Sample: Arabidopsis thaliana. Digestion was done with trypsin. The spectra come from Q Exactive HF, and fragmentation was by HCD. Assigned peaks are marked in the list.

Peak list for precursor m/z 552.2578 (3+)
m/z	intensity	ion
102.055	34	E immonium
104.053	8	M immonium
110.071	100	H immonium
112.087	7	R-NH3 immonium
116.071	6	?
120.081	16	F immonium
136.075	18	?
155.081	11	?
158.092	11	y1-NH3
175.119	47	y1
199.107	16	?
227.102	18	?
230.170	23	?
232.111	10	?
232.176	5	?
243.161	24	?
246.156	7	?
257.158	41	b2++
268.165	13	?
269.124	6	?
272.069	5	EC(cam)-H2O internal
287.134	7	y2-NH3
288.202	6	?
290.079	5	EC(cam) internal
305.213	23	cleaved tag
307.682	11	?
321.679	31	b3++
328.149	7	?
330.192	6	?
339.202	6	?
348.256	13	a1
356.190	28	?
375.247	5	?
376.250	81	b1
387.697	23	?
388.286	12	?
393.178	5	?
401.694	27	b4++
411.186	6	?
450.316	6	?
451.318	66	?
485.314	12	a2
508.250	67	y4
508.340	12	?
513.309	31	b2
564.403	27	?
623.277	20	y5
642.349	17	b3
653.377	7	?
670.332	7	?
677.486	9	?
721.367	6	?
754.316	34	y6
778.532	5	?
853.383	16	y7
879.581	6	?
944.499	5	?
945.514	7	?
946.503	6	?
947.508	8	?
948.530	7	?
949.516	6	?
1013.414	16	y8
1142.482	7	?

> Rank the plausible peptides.
(tmtpro)-AHEC(cam)VMDGFER [99%]

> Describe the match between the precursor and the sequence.
The m/z calculates to 552.2594, so the error is -2.9 ppm.